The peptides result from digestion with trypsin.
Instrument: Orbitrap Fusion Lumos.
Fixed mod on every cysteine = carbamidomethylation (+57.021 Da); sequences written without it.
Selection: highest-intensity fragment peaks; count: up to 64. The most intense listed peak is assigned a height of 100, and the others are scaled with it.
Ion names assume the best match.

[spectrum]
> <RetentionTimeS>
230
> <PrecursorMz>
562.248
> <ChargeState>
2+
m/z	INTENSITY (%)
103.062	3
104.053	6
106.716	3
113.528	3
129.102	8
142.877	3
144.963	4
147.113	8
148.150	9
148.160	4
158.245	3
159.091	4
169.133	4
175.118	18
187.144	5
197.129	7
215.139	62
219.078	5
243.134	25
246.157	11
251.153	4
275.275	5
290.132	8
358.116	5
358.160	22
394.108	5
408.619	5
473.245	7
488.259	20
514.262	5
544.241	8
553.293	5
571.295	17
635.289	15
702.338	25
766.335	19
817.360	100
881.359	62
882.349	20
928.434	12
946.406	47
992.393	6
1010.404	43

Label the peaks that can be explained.
* 104.053 = imm M
* 175.118 = y1
* 215.139 = a2
* 243.134 = b2
* 246.157 = y2
* 358.160 = b3
* 394.108 = DMM[Oxidation] internal
* 488.259 = y4
* 571.295 = y5-CH4SO
* 635.289 = y5
* 702.338 = y6-CH4SO
* 766.335 = y6
* 817.360 = y7-CH4SO
* 881.359 = y7
* 946.406 = y8-CH4SO
* 992.393 = y8-H2O
* 1010.404 = y8

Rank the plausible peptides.
IEDMM[Oxidation]NQAR (confidence 98%)

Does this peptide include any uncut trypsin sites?
No, none.